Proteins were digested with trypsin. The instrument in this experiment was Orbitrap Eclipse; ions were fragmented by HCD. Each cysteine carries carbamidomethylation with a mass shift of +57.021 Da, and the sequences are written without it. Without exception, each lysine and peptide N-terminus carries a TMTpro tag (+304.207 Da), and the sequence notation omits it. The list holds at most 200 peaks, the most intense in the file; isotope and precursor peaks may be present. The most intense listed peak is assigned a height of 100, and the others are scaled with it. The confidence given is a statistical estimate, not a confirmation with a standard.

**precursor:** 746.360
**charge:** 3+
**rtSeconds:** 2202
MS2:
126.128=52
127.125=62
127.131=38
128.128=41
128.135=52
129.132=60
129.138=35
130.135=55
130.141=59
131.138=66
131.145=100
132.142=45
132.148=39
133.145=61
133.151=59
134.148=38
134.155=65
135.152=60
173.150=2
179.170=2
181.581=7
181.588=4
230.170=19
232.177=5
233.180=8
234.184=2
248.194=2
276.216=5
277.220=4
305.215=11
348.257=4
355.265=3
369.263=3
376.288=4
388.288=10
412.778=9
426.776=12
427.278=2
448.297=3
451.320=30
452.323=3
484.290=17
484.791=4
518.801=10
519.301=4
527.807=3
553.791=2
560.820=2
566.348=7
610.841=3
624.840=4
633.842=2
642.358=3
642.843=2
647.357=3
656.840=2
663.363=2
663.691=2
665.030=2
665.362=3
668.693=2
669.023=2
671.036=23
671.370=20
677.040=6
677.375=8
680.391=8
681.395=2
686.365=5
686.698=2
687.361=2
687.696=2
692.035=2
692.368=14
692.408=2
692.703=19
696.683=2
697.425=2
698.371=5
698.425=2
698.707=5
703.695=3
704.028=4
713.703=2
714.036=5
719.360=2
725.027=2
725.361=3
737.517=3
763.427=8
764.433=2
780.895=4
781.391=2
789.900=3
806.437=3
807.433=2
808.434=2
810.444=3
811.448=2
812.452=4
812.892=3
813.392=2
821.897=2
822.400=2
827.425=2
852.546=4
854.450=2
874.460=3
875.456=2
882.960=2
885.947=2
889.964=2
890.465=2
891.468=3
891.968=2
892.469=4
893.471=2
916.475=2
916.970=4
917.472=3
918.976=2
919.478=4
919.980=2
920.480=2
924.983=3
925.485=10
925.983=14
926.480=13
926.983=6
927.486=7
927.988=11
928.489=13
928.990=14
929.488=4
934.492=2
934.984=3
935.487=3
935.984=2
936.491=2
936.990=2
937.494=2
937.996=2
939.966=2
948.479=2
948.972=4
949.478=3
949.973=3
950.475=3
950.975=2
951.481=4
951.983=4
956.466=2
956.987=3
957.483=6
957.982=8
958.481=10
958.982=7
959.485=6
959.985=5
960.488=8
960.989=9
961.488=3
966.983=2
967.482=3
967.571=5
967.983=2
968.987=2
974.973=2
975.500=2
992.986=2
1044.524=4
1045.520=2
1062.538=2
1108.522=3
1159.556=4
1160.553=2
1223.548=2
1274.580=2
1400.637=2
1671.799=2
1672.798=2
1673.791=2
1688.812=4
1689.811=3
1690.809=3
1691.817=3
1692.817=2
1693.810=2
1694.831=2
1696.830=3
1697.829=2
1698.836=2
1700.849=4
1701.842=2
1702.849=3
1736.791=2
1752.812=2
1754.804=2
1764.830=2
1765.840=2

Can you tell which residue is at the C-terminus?
K, lysine.

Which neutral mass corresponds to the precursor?
It is 2236.058 Da, since (m/z − 1.00728) × 3 gives that value.

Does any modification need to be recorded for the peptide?
Yes. Reportable: phosphorylation on S4, oxidation on M5 and oxidation on M7.

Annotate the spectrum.
reporter ion 126.128
reporter ion 127.125
reporter ion 127.131
reporter ion 128.128
reporter ion 128.135
reporter ion 129.132
reporter ion 129.138
reporter ion 130.135
reporter ion 130.141
reporter ion 131.138
reporter ion 131.145
reporter ion 132.142
reporter ion 132.148
reporter ion 133.145
reporter ion 133.151
reporter ion 134.148
reporter ion 134.155
reporter ion 135.152
tag ion 305.215
b1++ 369.263
b2++ 426.776
b2++ M+1 427.278
y1 451.320
y1 M+1 452.323
b3++ 484.290
b3++ M+1 484.791
b4-H3PO4++ 518.801
b4-H3PO4++ M+1 519.301
y2 566.348
b6-H3PO4++ 656.840
y3-NH3 663.363
y3 680.391
y3 M+1 681.395
p-H3PO4+++ 713.703
p-H3PO4+++ M+1 714.036
p-CH4SO+++ 725.027
p-CH4SO+++ M+1 725.361
b1 737.517
y4-CH4SO 763.427
y4-CH4SO M+1 764.433
y4 827.425
b2 852.546
y5-CH4SO 892.469
y5-CH4SO M+1 893.471
y5 956.466
b3 967.571

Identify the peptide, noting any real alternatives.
{"KDDS(+79.97)M(+15.99)EM(+15.99)NDK": "very high, 99%"}

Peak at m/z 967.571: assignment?
Peak m/z 967.571 -> b3: the first 3 residues (KDD), charge 1+.

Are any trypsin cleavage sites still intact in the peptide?
The enzyme failed to cut after K1, giving a count of 1.

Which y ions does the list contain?
y1, y2, y3, y4 and y5.